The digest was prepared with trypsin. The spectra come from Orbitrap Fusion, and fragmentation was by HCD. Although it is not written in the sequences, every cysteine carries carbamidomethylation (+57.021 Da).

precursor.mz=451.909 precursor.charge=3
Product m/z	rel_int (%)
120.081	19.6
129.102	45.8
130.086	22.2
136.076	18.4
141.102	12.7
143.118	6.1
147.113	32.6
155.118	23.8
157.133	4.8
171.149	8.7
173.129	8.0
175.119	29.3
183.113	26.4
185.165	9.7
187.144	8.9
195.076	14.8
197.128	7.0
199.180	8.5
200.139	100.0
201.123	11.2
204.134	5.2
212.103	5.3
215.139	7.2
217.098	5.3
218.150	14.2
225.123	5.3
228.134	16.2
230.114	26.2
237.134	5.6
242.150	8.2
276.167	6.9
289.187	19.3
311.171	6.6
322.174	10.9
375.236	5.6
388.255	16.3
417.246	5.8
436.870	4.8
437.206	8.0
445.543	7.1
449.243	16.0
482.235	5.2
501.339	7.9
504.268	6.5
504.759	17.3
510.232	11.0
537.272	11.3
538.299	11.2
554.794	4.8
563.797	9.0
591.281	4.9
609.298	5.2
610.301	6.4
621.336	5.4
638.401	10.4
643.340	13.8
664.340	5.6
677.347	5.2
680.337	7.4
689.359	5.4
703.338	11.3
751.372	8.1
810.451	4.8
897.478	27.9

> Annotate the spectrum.
147.113 y1+ +K, 218.150 y2+ +A, 289.187 y3+ +A, 388.255 y4+ +V, 501.339 y5+ +I, 638.401 y6+ +H, 810.451 y8+ +GD, 897.478 y9+ +S, 449.243 y9++, 563.797 y11++ +TQ, 228.134 b2+ +NI, 129.102 y1-H2O+, 130.086 y1-NH3+, 201.123 y2-NH3+, 504.268 y10-H2O++, 504.759 y10-NH3++, 554.794 y11-H2O++, 311.171 b3-H2O+, 200.139 a2+, 187.144 int IT-CO, 197.128 int IT-H2O, 212.103 int TQ-H2O, 215.139 int IT, 230.114 int TQ, 242.150 int VAA

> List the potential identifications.
NITQSGDHIVAAK
Match confidence: 0.99